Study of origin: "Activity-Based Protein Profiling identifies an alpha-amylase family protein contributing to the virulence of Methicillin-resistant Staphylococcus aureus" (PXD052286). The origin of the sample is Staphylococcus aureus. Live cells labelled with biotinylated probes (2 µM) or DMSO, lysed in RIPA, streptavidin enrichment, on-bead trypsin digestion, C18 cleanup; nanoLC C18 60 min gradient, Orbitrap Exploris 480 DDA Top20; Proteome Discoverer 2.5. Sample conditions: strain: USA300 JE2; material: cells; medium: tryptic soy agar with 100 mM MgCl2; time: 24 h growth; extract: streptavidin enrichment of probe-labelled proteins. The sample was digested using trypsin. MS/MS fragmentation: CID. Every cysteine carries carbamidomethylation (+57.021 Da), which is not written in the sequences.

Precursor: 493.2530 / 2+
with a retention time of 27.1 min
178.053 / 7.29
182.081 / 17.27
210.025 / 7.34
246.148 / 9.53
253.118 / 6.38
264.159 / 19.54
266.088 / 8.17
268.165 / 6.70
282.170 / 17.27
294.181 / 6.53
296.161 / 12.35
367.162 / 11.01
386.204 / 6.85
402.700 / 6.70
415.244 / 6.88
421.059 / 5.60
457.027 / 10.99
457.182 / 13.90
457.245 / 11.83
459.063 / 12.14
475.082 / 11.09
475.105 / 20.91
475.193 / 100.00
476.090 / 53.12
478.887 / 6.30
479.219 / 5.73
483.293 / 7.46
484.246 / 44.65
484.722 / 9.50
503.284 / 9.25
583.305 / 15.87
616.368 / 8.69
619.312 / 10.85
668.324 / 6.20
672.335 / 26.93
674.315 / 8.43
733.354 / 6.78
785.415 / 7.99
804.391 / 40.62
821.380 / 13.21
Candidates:
#1 EAISQYFK [near certain]
Molecular formula: C46H68N10O14; Precursor mass error: -0.2 ppm; Backbone bonds with an ion: 4 of 7; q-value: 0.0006; Observed mass: 984.491 Da
Fragment assignments:
178.053 / 7.29 [n/a]
182.081 / 17.27 [n/a]
210.025 / 7.34 [n/a]
246.148 / 9.53 [n/a]
253.118 / 6.38 [n/a]
264.159 / 19.54 [n/a]
266.088 / 8.17 [n/a]
268.165 / 6.70 [n/a]
282.170 / 17.27 [n/a]
294.181 / 6.53 [y2+]
296.161 / 12.35 [b3-H2O+]
367.162 / 11.01 [n/a]
386.204 / 6.85 [n/a]
402.700 / 6.70 [n/a]
415.244 / 6.88 [n/a]
421.059 / 5.60 [n/a]
457.027 / 10.99 [n/a]
457.182 / 13.90 [n/a]
457.245 / 11.83 [y3+]
459.063 / 12.14 [n/a]
475.082 / 11.09 [n/a]
475.105 / 20.91 [n/a]
475.193 / 100.00 [n/a]
476.090 / 53.12 [n/a]
478.887 / 6.30 [n/a]
479.219 / 5.73 [n/a]
483.293 / 7.46 [n/a]
484.246 / 44.65 [p-H2O++]
484.722 / 9.50 [n/a]
503.284 / 9.25 [n/a]
583.305 / 15.87 [n/a]
616.368 / 8.69 [n/a]
619.312 / 10.85 [n/a]
668.324 / 6.20 [n/a]
672.335 / 26.93 [y5+]
674.315 / 8.43 [b6-H2O+]
733.354 / 6.78 [n/a]
785.415 / 7.99 [y6+]
804.391 / 40.62 [n/a]
821.380 / 13.21 [b7-H2O+]